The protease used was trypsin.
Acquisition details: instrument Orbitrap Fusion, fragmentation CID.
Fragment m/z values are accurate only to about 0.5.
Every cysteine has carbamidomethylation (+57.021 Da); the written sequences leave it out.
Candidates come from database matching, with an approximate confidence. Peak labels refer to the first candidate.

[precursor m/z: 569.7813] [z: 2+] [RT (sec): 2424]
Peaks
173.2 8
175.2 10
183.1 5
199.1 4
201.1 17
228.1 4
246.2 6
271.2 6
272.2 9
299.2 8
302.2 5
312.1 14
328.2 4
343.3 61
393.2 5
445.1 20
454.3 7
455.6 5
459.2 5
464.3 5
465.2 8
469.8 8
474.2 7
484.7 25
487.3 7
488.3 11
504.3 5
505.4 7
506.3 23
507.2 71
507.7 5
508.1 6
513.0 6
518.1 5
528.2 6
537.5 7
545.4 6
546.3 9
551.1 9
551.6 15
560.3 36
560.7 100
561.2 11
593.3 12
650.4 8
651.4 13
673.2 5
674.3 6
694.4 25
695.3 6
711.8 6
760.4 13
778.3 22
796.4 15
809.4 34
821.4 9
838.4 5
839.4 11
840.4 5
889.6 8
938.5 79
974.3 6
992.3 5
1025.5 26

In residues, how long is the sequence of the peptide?
A total of 10 residues.

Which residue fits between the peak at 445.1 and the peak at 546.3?
Spacing 101.2 -> threonine (T), residue mass 101.0.

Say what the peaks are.
246.2 (y2 +VK) | 343.3 (y3 +P) | 506.3 (y4 +Y) | 593.3 (y5 +S) | 694.4 (y6 +T) | 809.4 (y7 +D) | 938.5 (y8 +E) | 469.8 (y8^2+) | 1025.5 (y9 +S) | 201.1 (b2 +LS) | 445.1 (b4 +ED) | 546.3 (b5 +T) | 796.4 (b7 +SY) | 488.3 (y4-H2O) | 183.1 (b2-H2O) | 312.1 (b3-H2O) | 528.2 (b5-H2O) | 778.3 (b7-H2O) | 173.2 (a2) | 302.2 (a3) | 560.7 (precursor-H2O^2+) | 695.3 (y6 13C)

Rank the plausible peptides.
LSEDTSYPVK (prob. 99%)

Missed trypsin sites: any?
Count: 0.

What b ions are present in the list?
b2, b4, b5 and b7.

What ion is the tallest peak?
The peak at m/z 560.7 is assigned to precursor-H2O^2+, which represents the whole peptide after loss of water.